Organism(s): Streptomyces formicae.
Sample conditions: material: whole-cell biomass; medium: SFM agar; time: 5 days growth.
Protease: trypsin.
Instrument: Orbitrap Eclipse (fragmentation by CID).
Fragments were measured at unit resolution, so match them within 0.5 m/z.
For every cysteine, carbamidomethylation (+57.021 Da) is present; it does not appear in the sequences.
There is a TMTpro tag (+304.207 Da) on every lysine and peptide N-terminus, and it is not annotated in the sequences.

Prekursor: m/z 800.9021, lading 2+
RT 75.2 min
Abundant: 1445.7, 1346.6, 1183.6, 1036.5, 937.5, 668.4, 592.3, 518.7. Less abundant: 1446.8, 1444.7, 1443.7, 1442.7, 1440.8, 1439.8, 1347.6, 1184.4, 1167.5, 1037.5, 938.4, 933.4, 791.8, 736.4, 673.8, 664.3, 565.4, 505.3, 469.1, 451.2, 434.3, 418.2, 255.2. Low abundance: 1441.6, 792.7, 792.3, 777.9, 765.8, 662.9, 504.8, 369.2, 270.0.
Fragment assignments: y2 255.2, y3 418.2, b1 434.3, b2 505.3, y4 565.4, y5 664.3, b3 668.4, parent-H2O^2 791.8, y8 933.4, b6 937.5, b6 isotope 938.4, b7 1036.5, b7 isotope 1037.5, y10 1167.5, b8 1183.6, b8 isotope 1184.4, b9 1346.6, b9 isotope 1347.6, b10 1445.7, b10 isotope 1446.8
Peptide call: EAYPGDVFYVH
Conf.: almost certain
PTMs: only the fixed ones; Calculated mass: 1599.7894 Da; Precursor mass error: +0.2 ppm; Cleavages seen: 8 of 10; Residues the ladder does not order: P4-D6